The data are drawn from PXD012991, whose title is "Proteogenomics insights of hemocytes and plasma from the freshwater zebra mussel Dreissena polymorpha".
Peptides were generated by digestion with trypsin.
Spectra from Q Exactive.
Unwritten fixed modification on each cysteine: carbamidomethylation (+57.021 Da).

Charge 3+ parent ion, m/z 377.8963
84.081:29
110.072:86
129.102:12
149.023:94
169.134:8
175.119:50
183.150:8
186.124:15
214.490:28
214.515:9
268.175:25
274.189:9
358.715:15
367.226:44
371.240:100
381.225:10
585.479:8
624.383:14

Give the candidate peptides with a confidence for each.
KRPIEHPVR
Probability: 98%

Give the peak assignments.
y3 371.240
imm. H 110.072
y1 175.119
imm. K-NH3 84.081
b2-NH3 268.175
y3++ 186.124
b5 624.383
b6++ 381.225
y2 274.189